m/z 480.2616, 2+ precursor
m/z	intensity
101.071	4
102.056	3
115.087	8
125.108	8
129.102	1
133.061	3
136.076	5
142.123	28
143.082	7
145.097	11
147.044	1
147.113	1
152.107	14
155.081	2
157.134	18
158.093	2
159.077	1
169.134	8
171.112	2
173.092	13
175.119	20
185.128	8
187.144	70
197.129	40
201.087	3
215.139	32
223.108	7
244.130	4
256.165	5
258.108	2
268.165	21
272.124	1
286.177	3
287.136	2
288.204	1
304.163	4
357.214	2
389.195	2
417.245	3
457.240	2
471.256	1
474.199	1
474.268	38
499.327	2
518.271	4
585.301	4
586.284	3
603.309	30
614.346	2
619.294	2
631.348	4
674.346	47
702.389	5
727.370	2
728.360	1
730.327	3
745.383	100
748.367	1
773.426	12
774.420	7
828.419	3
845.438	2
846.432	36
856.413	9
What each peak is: 175.119 (y1), 304.163 (y2), 417.245 (y3), 474.268 (y4), 603.309 (y5), 674.346 (y6), 745.383 (y7), 846.432 (y8), 215.139 (b2), 286.177 (b3), 357.214 (b4), 158.093 (y1-NH3), 287.136 (y2-NH3), 457.240 (y4-NH3), 585.301 (y5-H2O), 586.284 (y5-NH3), 727.370 (y7-H2O), 728.360 (y7-NH3), 828.419 (y8-H2O), 197.129 (b2-H2O), 268.165 (b3-H2O), 187.144 (a2), 471.256 (p-H2O^2), 115.087 (internal AA-CO), 143.082 (internal AA), 145.097 (internal TA-CO), 155.081 (internal TA-H2O), 171.112 (internal GL), 173.092 (internal TA), 201.087 (internal AE), 244.130 (internal TAA), 258.108 (internal AEG), 272.124 (internal AAE), 102.056 (immonium E)
What it could be:
1. LTAAEGLER (confident)
Formula: C40H70N12O15; Precursor mass error: +0.3 ppm; Share of listed intensity explained: 75%; Bonds covered: 8 of 8; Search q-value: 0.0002; Order not fixed by the main ion series: none

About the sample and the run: Protease used: trypsin. Fragmentation was carried out by HCD, with Q Exactive HF as the instrument.